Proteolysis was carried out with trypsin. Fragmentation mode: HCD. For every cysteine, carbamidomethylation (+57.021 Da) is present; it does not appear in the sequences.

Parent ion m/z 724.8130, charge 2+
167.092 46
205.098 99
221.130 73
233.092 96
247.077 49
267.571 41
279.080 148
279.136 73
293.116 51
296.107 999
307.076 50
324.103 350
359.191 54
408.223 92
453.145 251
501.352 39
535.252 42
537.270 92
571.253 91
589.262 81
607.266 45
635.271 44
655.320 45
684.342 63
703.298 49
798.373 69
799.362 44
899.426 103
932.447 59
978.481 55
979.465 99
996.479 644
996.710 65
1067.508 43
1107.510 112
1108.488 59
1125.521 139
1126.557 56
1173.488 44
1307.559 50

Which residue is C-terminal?
Lysine, symbol K.

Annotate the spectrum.
| m/z | ion |
|---|---|
| 408.223 | y3 +NFK |
| 537.270 | y4 +E |
| 684.342 | y5 +F |
| 798.373 | y6 +N |
| 899.426 | y7 +T |
| 996.479 | y8 +P |
| 1125.521 | y9 +E |
| 324.103 | b2 +CY |
| 453.145 | b3 +E |
| 978.481 | y8-H2O |
| 979.465 | y8-NH3 |
| 1107.510 | y9-H2O |
| 1108.488 | y9-NH3 |
| 296.107 | a2 |
| 293.116 | int YE |
| 589.262 | int PTNFE |

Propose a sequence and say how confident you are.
{"CYEPTNFENFK": 0.99}

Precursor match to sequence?
Against the calculated m/z of 724.8112, the error is +2.5 ppm.

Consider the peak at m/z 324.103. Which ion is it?
m/z 324.103 is b2: the first 2 residues (CY), charge 1+.

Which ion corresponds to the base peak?
The m/z 296.107 peak is a2, meaning the first 2 residues (CY), charge 1+, minus CO.